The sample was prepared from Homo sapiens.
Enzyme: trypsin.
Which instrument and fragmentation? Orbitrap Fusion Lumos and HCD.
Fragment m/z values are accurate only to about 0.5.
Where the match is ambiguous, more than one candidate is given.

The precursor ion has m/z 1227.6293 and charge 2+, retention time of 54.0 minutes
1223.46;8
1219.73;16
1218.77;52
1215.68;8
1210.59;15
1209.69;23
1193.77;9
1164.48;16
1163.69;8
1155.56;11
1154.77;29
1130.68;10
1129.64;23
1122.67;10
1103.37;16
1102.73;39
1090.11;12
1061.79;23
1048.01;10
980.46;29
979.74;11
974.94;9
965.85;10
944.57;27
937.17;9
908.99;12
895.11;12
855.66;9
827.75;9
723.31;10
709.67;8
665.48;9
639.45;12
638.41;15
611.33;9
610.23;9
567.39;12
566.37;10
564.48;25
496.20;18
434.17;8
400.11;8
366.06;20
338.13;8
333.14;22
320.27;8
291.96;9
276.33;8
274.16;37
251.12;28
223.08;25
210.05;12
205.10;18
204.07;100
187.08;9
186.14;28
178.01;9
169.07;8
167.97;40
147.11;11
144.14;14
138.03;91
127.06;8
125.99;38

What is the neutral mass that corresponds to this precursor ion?
It is 2453.244 Da, since (m/z − 1.00728) × 2 gives that value.

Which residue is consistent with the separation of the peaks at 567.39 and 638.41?
A difference of 71.02 is observed; it matches alanine (A), residue mass 71.04.

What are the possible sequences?
  HLSLLTTLSNRVCSQYAAYGEK 0.99

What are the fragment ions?
ion	m/z
y1	147.11
y2	276.33
y3	333.14
y4	496.20
y5	567.39
y6	638.41
y20 2+	1102.73
b2	251.12
b3	338.13
b6	665.48
b17 2+	944.57
a2	223.08
precursor-H2O 2+	1218.77